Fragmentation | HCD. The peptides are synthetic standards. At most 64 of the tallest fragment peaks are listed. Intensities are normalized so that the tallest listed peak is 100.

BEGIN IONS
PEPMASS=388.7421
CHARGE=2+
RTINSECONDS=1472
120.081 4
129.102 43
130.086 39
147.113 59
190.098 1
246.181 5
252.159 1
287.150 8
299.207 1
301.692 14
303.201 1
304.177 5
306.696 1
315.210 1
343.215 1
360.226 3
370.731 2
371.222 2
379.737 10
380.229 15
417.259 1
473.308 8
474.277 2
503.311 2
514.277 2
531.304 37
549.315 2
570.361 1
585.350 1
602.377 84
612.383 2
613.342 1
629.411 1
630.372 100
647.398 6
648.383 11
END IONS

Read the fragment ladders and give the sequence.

The precursor appears at m/z 388.7421 with charge 2+; its neutral mass is 775.470 Da.

Take water plus a proton (19.018) as the start and read the y series from the C-terminus:
y1 147.113: +128.095 = K
y2 246.181: +99.068 = V
y3 303.201: +57.020 = G
y4 360.226: +57.025 = G
y5 473.308: +113.082 = L/I
y6 629.411: +156.103 = R
How far from the last y ion to MH+? 147.07 = F

For the b series, read from the N-terminus and start from a proton (1.007):
b2 304.177: +303.170 = maybe F + R; order not shown
b3 417.259: +113.082 = L/I
b4 474.277: +57.018 = G
b5 531.304: +57.027 = G
b6 630.372: +99.068 = V
Last b ion to whole peptide (MH+, less water): 128.09 = K

The matching sequence is FRLGGVK, which has a calculated mass of 775.470 Da. Note that the steps do not separate L from I.

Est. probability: 99%
Assignments: 120.081 (immonium F) | 129.102 (y1-H2O) | 130.086 (y1-NH3) | 147.113 (y1) | 246.181 (y2) | 287.150 (b2-NH3) | 303.201 (y3) | 304.177 (b2) | 306.696 (y6-NH3^2) | 315.210 (y6^2) | 360.226 (y4) | 379.737 (precursor-H2O^2) | 380.229 (precursor-NH3^2) | 417.259 (b3) | 473.308 (y5) | 474.277 (b4) | 503.311 (a5) | 514.277 (b5-NH3) | 531.304 (b5) | 602.377 (a6) | 612.383 (y6-NH3) | 613.342 (b6-NH3) | 629.411 (y6) | 630.372 (b6)